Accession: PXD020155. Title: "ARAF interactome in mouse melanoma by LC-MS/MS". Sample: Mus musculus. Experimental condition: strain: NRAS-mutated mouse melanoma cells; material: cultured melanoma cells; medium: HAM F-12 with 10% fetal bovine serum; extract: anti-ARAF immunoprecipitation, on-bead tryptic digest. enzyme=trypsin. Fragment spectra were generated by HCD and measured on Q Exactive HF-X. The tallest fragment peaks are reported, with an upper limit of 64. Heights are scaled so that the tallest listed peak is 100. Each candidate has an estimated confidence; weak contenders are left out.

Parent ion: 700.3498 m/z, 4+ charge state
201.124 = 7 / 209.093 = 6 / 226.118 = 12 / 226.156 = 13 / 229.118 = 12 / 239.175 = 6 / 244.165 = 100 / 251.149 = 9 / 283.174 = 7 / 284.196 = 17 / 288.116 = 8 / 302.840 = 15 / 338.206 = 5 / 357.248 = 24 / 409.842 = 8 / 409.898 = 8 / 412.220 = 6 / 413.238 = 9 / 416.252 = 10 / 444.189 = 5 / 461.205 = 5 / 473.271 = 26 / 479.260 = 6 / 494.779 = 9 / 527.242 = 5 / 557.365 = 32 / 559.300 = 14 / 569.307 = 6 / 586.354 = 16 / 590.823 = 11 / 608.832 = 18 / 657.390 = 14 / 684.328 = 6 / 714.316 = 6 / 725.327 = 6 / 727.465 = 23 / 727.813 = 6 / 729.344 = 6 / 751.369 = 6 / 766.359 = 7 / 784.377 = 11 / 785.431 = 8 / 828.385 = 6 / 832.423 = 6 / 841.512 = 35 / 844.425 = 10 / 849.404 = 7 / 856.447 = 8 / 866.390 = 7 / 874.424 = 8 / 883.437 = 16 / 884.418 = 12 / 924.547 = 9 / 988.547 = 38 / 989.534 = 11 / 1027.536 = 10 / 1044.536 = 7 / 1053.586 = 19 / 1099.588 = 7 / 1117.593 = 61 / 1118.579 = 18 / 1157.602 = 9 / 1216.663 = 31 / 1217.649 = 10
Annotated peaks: 473.271 = y5; 883.437 = b9; 586.354 = y6; 657.390 = y7; 784.377 = b8; 1027.536 = y11; 416.252 = y4; 785.431 = y8; 288.116 = b3; 766.359 = b8-H2O; 866.390 = y17^2; 201.124 = y2-NH3
Proposed peptide: SAEPLANTVLASETEEEGNAQALGPTAK
Conf.: high, 90%
Modified residues: none; Elemental formula: C117H192N32O47; Error: +3.0 ppm; Protein: Treacle protein (Tcof1, O08784); Residues: 158-185; Protein's organism: Mus musculus; Neutral mass: 2797.370 Da; Order not shown by the fragments: S1-E3, P4-T8, L10-A11, S12-E17, G18-A20, P25-K28